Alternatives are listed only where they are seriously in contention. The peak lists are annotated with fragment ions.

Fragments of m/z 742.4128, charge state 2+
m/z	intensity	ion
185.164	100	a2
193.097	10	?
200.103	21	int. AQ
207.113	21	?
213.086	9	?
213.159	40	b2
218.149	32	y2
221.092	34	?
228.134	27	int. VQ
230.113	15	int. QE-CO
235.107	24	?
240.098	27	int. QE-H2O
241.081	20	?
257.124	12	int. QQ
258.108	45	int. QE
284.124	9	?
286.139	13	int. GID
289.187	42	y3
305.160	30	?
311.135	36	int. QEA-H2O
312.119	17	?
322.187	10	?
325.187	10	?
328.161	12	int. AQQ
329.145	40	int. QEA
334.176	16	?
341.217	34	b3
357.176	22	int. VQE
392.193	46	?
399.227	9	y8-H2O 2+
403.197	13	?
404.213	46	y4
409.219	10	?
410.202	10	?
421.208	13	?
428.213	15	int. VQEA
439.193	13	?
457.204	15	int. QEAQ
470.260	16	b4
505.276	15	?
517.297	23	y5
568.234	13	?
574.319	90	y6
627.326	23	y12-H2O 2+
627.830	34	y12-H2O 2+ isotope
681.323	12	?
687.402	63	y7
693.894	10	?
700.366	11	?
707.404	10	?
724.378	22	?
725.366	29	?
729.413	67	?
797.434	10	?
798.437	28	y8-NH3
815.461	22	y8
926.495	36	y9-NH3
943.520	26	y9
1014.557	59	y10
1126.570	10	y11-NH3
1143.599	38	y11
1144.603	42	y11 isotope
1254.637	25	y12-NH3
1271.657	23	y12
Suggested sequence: IVQEAQQLGIDAAK
Match confidence: 0.99
PTMs: none; Formula: C64H110N18O22; Theoretical neutral mass: 1482.8042 Da; Cleavages seen: 11 of 13; Protein's organism: Chlorobaculum tepidum; Order taken from the database: I1-V2, A13-K14

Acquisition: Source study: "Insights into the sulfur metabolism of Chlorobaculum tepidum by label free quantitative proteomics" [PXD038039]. Derived from Chlorobaculum tepidum TLS. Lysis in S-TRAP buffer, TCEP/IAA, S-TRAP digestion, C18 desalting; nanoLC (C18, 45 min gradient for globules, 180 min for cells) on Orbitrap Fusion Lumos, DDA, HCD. Sample conditions: material: whole cell lysate; time: 20 hours post incubation. Digestion was done with trypsin. Ion dissociation was performed by HCD.